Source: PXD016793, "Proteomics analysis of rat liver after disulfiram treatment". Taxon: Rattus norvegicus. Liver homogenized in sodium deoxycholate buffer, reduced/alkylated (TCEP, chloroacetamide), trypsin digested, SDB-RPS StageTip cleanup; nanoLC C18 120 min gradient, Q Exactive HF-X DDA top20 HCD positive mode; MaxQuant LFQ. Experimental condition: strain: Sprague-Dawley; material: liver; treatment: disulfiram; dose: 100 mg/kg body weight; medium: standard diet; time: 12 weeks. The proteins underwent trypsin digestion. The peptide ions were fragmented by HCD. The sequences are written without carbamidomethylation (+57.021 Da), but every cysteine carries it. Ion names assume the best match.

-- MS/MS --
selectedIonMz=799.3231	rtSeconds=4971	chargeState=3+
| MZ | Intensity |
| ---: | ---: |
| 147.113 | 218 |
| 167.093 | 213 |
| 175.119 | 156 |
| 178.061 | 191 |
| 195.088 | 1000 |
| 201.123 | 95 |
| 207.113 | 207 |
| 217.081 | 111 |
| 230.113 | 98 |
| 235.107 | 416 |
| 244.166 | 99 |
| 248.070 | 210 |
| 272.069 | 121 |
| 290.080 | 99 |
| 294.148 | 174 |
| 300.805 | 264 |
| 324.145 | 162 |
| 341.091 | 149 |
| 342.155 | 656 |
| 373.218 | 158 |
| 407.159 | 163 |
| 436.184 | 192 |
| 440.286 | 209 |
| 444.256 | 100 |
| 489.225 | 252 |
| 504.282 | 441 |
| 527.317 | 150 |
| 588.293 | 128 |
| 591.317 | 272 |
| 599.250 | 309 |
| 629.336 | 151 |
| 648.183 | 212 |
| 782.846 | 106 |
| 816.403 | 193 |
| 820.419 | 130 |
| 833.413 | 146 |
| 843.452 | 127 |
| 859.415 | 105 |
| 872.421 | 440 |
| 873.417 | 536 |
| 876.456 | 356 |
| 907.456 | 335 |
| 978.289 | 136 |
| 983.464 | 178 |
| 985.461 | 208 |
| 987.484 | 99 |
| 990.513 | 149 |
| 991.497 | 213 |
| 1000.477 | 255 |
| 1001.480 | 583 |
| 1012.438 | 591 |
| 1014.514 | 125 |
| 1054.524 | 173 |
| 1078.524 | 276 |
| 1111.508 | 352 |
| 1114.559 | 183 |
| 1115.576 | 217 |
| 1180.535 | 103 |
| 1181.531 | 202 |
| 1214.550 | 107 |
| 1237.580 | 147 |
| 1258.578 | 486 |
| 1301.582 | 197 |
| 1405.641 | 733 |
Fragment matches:
mz,ion
147.113,y1 +K
294.148,y2 +M[+15.9949]
504.282,y4 +PL
591.317,y5 +S
820.419,y7 +TQ
907.456,y8 +S
1054.524,y9 +F
1214.550,y10 +C
1301.582,y11 +S
290.080,b2 +EC
440.286,y4-CH4SO
527.317,y5-CH4SO
843.452,y8-CH4SO
1237.580,y11-CH4SO
272.069,b2-H2O
648.183,b5-H2O
978.289,b8-H2O
Possible identities:
1. ECCDTQDSVSCFSTQSPLM[+15.9949]K: 0.99
Chemical formula: C94H150N26O39S4; Precursor error: +1.6 ppm; Bonds covered: 10 of 19; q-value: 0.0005; Protein's organism: Rattus norvegicus; Measured neutral mass: 2394.947 Da; Order not shown by the fragments: E1-C2, C3-V9, T14-Q15, P17-L18
Probably co-isolated: EEVKEVYMGNVIQGGEGQAPTR (3+), giving y1 175.119, y3 373.218, y4 444.256, y6 629.336, y9 872.421, y10 1000.477